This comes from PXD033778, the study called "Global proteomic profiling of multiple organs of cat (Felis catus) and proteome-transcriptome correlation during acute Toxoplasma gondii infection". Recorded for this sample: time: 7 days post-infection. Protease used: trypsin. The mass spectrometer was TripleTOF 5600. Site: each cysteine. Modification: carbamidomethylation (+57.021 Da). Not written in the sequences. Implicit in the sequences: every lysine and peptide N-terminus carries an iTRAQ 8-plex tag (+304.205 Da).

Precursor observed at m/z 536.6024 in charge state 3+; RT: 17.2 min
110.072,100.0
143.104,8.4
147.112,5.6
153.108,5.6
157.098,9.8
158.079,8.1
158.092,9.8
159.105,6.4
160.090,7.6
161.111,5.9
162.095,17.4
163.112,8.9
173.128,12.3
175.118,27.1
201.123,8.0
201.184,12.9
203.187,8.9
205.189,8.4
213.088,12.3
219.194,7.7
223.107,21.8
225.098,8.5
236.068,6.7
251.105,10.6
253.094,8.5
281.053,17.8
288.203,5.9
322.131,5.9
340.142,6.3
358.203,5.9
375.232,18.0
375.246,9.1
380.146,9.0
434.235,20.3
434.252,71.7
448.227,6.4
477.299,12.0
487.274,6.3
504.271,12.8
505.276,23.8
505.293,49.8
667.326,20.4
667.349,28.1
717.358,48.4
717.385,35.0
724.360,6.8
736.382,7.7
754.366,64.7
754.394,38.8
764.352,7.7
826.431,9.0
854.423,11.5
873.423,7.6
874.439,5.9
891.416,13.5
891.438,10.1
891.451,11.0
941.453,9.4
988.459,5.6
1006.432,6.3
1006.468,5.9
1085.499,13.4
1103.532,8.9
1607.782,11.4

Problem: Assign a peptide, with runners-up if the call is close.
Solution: EAPDHSYESLR
Certainty: very high

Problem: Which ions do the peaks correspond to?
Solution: 175.118: y1; 288.203: y2; 375.232: y3; 504.271: y4; 667.349: y5; 754.366: y6; 891.438: y7; 1006.468: y8; 1103.532: y9; 434.252: b1; 505.293: b2; 717.385: b4; 854.423: b5; 941.453: b6; 717.358: b10++; 158.092: y1-NH3; 358.203: y3-NH3; 873.423: y7-H2O; 988.459: y8-H2O; 1085.499: y9-H2O; 487.274: b2-H2O; 477.299: a2; 826.431: a5; 173.128: internal SL-CO; 201.123: internal SL; 213.088: internal PD; 223.107: internal SY-CO; 225.098: internal HS; 251.105: internal SY; 253.094: internal DH; 380.146: internal SYE; 110.072: Imm-H

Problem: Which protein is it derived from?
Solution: Enoyl-CoA hydratase 1 (ECH1, A0ABI8AAK7), residues 41 to 51.

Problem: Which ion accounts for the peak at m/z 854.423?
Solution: The peak at m/z 854.423 is assigned to b5, which represents the first 5 residues (EAPDH), charge 1+.